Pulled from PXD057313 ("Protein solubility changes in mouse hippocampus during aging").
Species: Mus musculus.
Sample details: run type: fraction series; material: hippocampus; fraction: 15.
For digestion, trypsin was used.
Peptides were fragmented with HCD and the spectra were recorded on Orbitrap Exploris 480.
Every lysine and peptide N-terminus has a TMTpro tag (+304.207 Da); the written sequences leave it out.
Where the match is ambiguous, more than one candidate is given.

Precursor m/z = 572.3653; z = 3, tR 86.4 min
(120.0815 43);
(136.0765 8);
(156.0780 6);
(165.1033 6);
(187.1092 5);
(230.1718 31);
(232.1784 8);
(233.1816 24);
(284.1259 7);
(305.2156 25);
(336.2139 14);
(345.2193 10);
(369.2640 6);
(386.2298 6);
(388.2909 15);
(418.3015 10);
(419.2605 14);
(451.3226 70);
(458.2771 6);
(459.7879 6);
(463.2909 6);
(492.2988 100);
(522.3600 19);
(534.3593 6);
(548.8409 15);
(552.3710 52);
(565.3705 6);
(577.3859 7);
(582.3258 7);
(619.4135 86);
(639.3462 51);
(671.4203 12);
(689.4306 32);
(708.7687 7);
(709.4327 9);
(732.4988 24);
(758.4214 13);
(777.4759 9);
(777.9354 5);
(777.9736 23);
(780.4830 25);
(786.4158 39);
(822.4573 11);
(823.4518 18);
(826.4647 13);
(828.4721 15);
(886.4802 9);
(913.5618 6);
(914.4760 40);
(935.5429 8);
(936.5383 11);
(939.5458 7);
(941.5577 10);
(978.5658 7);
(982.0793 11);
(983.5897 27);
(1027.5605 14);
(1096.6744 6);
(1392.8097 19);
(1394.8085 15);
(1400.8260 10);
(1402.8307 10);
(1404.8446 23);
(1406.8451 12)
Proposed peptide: KMDIPAK - 99%
Modifications: only the fixed ones | Bond coverage: 5 of 6 | Species: Mus musculus | Precursor neutral mass: 1714.074 Da
What each peak is: b3²⁺ 492.2988; y3 619.4135; y1 451.3226; b3 983.5897; cleaved tag 305.2156; y4 732.4988; y2 522.3600; b4²⁺ 548.8409; y6 978.5658; b4 1096.6744; b1²⁺ 369.2640